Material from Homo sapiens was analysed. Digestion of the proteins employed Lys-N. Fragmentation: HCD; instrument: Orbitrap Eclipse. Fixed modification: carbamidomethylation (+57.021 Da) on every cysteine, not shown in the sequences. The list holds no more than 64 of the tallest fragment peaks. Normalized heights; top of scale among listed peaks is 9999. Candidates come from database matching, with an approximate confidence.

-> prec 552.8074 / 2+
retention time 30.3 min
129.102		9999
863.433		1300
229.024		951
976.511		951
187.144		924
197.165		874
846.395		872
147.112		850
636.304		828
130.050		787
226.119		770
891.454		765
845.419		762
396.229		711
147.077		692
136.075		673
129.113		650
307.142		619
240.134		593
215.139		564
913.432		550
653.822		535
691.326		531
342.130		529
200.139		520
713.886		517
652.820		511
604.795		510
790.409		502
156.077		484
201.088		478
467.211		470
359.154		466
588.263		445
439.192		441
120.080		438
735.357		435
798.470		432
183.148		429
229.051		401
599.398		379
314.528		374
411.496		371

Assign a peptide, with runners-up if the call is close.
1) KIQVSELCK: secure, 99%

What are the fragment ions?
129.102 (y1-H2O), 147.112 (y1), 307.142 (y2), 636.304 (y5), 735.357 (y6), 798.470 (b7), 845.419 (y7-H2O), 846.395 (y7-NH3), 863.433 (y7), 976.511 (y8)